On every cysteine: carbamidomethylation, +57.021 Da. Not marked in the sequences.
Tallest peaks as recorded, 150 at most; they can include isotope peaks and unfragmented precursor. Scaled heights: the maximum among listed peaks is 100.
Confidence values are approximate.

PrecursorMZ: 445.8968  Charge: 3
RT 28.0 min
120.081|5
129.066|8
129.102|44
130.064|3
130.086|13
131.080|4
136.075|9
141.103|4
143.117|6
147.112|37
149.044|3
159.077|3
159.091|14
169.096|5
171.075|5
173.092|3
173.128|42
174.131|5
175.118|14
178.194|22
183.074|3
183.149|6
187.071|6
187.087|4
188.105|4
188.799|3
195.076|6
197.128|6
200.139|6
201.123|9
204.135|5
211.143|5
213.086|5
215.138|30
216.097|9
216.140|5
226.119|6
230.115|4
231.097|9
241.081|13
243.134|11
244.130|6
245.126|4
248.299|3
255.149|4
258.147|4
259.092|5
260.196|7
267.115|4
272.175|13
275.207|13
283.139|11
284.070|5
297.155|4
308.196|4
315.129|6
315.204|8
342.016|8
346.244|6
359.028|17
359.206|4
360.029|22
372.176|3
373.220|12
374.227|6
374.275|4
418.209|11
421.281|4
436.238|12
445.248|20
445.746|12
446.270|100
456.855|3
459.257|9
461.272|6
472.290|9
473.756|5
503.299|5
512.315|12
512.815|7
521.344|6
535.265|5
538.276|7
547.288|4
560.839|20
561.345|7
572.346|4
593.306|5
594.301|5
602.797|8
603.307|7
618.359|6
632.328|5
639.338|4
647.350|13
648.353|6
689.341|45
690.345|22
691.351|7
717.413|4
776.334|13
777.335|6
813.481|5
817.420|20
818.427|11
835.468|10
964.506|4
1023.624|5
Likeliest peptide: LEEEGEQFVKK (0.99)
Modified residues: none; Chemical formula: C59H94N14O21; Share of listed intensity explained: 19%; Bonds covered: 7 of 10; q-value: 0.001; Source protein: Sterol carrier protein 2 (SCP2, P22307); Organism: Homo sapiens
Fragment matches:
y1 +K: 147.11
y2 +K: 275.21
y3 +V: 374.28
y4 +F: 521.34
y7 +GEQ: 835.47
y8 +E: 964.51
y9++ +E: 547.29
b2 +LE: 243.13
b3 +E: 372.18
y1-H2O: 129.10
y1-NH3: 130.09
y8-H2O++: 473.76
y9-H2O++: 538.28
y10-H2O++: 602.80
a2: 215.14
imm(F): 120.08
a2 isotope: 216.14

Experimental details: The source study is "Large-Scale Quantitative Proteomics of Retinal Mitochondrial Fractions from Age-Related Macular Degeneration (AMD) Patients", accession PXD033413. Sample organism: Homo sapiens. The sample: material: retinal pigment epithelium, organelle-enriched fraction; clinical group: early AMD (Minnesota Grading System stage 2). The digestion used trypsin. Data were collected on Orbitrap Fusion Lumos.